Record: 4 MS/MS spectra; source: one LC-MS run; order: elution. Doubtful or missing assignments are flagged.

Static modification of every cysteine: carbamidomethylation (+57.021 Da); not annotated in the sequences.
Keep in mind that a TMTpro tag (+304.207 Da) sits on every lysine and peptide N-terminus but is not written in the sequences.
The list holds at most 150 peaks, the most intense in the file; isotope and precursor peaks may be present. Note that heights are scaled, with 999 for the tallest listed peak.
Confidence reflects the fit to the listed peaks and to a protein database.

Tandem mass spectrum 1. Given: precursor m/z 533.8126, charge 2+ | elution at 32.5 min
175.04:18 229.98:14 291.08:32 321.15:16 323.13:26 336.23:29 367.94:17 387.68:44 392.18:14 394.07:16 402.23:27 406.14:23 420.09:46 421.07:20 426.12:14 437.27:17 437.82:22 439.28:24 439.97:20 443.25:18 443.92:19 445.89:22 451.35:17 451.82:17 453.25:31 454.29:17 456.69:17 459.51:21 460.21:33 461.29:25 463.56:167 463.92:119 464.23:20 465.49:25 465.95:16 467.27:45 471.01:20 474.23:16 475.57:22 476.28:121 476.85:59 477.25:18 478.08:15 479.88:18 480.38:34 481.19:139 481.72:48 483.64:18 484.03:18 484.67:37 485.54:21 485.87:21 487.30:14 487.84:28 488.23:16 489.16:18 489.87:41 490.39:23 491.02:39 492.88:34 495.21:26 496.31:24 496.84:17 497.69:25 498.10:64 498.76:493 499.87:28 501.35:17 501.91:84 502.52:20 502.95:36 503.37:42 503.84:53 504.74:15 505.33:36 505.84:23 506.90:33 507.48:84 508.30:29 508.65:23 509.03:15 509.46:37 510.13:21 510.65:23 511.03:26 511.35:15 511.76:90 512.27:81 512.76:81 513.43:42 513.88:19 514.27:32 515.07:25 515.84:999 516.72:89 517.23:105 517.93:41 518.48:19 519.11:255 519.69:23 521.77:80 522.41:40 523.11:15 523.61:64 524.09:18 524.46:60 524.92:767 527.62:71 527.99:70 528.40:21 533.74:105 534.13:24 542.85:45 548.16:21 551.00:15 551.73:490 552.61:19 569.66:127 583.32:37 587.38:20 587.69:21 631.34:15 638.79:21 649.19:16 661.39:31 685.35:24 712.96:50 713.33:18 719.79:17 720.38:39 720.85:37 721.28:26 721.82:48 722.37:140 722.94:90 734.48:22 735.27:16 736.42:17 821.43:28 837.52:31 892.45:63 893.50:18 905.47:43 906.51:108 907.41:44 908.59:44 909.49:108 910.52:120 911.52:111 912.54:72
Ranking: not identified

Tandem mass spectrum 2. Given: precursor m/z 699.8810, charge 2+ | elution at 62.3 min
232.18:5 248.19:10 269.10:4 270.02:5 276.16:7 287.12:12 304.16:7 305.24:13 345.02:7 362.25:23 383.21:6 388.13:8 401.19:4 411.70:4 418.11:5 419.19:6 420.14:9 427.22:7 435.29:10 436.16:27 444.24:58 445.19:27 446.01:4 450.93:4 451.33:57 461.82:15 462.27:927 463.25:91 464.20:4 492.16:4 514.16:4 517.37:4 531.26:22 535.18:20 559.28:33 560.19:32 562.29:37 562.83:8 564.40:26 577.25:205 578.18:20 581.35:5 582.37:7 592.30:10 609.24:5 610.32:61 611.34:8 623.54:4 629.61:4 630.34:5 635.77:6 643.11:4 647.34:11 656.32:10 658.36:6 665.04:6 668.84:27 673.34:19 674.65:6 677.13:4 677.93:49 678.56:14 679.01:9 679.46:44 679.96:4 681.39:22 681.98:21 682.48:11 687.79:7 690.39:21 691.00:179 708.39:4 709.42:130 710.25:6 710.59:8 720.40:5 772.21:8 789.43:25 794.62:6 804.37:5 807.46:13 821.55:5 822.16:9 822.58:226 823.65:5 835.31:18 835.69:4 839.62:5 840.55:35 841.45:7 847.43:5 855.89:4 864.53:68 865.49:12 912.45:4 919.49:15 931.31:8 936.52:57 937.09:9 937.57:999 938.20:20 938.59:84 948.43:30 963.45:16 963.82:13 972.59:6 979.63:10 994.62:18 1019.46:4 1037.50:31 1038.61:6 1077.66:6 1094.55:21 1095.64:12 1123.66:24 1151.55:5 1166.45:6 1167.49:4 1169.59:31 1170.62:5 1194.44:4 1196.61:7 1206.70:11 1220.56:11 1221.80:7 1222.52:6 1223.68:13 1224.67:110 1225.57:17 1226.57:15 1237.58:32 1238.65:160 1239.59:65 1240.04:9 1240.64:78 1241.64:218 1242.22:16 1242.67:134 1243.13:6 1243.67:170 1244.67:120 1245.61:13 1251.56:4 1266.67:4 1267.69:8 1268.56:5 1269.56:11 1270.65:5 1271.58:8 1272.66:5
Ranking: none found

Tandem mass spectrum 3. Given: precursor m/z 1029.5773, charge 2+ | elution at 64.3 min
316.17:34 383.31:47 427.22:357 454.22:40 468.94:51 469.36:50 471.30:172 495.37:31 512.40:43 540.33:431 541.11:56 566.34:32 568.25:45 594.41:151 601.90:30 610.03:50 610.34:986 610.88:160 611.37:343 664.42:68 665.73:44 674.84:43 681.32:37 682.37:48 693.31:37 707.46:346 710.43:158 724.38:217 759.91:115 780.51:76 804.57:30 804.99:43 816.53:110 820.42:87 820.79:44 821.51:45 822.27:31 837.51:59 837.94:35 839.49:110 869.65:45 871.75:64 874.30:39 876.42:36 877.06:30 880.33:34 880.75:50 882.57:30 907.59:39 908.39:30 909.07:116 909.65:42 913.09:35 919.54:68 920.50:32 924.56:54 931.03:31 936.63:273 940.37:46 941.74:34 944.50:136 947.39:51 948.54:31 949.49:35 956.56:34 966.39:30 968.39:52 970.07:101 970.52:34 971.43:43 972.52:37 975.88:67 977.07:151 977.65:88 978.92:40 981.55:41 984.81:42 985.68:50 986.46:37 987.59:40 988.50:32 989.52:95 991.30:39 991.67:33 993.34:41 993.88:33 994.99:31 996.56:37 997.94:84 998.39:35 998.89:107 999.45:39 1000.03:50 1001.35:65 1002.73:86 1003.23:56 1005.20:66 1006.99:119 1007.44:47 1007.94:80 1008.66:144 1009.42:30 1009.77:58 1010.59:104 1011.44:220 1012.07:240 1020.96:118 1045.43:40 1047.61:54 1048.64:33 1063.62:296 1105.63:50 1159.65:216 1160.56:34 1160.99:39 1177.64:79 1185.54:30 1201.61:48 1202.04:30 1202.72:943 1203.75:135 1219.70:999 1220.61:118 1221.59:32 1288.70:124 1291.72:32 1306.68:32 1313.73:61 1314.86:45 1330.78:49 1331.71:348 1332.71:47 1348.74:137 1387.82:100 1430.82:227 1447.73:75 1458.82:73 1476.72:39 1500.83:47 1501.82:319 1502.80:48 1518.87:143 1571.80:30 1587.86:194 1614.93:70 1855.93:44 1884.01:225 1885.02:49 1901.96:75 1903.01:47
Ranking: no peptide assigned

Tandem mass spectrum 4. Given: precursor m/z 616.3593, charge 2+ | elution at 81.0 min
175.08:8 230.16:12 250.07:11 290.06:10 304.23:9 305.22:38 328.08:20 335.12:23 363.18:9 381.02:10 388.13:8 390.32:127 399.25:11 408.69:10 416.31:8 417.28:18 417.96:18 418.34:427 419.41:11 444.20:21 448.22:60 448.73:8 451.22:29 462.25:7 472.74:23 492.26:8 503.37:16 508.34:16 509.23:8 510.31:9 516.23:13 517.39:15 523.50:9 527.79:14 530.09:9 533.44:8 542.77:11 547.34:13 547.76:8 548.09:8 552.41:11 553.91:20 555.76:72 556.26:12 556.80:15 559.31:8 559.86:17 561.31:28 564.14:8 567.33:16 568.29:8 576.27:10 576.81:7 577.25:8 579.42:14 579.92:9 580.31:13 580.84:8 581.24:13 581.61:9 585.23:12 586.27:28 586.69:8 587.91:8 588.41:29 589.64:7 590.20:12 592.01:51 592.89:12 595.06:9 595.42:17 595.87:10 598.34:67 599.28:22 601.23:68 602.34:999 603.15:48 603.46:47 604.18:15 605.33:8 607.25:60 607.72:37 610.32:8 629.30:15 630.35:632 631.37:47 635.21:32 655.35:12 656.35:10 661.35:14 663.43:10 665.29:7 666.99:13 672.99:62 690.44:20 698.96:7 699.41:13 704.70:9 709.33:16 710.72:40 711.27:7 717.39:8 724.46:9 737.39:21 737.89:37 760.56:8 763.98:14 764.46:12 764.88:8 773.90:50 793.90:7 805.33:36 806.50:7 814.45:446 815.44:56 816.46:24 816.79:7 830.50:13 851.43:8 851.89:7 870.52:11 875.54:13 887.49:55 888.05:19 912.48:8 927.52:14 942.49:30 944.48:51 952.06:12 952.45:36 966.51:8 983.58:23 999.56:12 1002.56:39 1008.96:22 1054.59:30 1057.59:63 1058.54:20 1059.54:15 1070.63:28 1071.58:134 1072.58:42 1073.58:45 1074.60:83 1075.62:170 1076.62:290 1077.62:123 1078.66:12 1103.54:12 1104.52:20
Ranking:
* IPDWAGLR - moderate, 80%
Matched peaks:
390.32  a1
418.34  b1
419.41  b1 M+1
602.34  y5
603.15  y5 M+1
630.35  b3
631.37  b3 M+1
814.45  y7
815.44  y7 M+1
816.46  b4
887.49  b5
944.48  b6
1057.59  b7
1058.54  b7 M+1

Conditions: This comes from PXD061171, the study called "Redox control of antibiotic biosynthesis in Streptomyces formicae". Species sampled: Streptomyces formicae. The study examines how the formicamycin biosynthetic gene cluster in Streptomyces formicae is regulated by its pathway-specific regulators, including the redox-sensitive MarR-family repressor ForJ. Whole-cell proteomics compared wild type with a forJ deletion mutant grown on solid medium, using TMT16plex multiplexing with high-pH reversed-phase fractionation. Sample conditions: material: whole-cell biomass; medium: SFM agar; time: 5 days growth. Digestion: trypsin. MS/MS on Orbitrap Eclipse, fragmentation by CID. The fragment scans are low resolution (about ±0.5 m/z).